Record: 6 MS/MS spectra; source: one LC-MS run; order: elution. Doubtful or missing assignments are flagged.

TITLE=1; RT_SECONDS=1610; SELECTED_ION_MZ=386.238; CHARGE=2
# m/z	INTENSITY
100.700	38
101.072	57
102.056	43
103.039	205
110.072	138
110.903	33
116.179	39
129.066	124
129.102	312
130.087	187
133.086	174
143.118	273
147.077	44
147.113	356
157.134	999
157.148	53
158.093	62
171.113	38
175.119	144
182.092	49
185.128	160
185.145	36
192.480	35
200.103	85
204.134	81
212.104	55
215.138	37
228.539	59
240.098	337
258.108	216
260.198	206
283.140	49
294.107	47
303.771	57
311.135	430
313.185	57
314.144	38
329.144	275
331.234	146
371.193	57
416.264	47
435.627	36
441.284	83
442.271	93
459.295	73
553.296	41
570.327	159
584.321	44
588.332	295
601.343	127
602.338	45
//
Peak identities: y1 147.113 | y2 260.198 | y3 331.234 | y4 459.295 | b2 200.103 | b3 313.185 | y1-H2O 129.102 | y1-NH3 130.087 | y4-H2O 441.284 | y4-NH3 442.271 | b2-H2O 182.092 | a1 101.072
Best match: QAIQALK
How sure: 90%
Modifications: none | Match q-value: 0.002 | Protein match: LP12231p (CG10872, Q9VQ12) | Residues whose order the peaks leave open: Q1-A2

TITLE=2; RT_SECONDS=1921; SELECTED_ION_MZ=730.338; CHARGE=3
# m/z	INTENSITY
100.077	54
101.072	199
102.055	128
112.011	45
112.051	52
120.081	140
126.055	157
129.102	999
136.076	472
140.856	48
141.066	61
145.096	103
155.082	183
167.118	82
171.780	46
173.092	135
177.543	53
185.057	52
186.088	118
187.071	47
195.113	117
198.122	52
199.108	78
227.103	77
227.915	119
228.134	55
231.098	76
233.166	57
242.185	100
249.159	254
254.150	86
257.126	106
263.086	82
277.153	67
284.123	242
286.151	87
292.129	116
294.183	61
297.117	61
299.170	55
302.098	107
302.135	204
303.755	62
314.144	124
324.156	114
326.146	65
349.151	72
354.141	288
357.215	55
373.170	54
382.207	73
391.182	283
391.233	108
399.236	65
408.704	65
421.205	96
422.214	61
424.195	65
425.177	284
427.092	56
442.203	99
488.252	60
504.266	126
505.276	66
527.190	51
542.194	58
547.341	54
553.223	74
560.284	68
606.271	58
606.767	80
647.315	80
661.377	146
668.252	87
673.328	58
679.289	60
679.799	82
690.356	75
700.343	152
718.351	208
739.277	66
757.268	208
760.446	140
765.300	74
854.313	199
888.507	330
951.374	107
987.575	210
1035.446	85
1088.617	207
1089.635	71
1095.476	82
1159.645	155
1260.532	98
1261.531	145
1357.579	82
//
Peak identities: no ion series assigned
Best match: none found

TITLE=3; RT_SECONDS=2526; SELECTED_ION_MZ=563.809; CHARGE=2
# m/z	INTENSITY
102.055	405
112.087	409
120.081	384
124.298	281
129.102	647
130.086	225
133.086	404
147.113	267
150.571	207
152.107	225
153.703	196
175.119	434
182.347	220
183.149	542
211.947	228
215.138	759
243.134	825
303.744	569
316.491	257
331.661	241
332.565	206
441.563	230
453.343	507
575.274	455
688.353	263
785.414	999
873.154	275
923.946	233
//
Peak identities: y1 175.119 | y5 575.274 | y6 688.353 | y7 785.414 | b2 243.134 | a2 215.138 | Imm-E 102.055 | Imm-R-NH3 112.087
Best match: LEVPLAAEER
How sure: 90%
Modifications: none | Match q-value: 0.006 | Residues whose order the peaks leave open: L1-E2, A6-E9

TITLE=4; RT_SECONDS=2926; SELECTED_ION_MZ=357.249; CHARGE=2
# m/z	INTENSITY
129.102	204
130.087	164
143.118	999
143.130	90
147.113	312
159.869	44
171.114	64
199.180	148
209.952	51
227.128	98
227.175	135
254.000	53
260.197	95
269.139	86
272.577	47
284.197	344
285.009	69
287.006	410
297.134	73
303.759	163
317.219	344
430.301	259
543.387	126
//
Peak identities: y1 147.113 | y2 260.197 | y3 317.219 | y4 430.301 | y5 543.387 | b2 171.114 | b3 284.197 | y1-H2O 129.102 | y1-NH3 130.087 | a2 143.118 | int. II-CO 199.180 | int. II 227.175
Best match: GIILGIK
How sure: 85%
Modifications: none | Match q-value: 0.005 | Residues whose order the peaks leave open: G1-I2

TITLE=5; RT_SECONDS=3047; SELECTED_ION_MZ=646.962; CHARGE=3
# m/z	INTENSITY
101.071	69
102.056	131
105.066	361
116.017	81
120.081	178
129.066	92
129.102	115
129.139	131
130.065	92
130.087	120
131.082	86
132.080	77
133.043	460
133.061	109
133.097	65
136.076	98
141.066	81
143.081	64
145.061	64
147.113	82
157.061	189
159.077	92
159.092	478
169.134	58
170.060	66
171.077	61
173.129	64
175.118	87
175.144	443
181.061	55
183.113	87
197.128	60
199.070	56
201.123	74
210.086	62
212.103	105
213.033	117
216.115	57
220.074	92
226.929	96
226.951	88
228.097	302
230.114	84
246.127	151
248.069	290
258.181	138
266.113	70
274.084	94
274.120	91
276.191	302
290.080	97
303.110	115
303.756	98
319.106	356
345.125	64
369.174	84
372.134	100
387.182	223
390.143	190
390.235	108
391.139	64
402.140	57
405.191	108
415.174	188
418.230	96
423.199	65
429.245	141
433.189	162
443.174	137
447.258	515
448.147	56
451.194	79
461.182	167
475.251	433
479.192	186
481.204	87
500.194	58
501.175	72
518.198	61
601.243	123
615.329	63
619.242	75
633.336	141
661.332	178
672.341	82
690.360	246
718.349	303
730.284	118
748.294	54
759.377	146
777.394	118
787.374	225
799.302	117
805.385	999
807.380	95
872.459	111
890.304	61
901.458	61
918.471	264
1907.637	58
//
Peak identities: no ion series assigned
Best match: none found

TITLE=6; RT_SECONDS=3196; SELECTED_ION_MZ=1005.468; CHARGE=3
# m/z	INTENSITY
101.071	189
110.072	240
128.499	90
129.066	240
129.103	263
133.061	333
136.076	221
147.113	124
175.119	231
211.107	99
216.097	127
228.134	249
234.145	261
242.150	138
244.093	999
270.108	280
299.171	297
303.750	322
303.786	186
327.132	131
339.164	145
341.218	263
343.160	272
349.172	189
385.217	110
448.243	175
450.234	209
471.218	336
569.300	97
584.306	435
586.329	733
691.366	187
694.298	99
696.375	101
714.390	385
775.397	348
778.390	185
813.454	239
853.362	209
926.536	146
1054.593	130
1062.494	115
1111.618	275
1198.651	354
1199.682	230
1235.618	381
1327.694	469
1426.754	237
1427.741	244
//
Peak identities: no ion series assigned
Best match: not identified

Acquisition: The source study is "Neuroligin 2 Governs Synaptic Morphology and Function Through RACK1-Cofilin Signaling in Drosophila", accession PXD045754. This sample is of Drosophila melanogaster origin. The study asks how Drosophila Neuroligin 2 (DNlg2) controls F-actin assembly at the neuromuscular junction. Mass spectrometry was used to find DNlg2-interacting proteins. One experiment used GFP-Trap pull-down of EGFP-tagged DNlg2 against a GFP-only control. The other used GST pull-downs of the extracellular and intracellular DNlg2 fragments incubated with adult fly head lysate. Sample details: extract: affinity pull-down. The proteins had been digested by trypsin. Fragmentation by HCD; spectra measured on Q Exactive.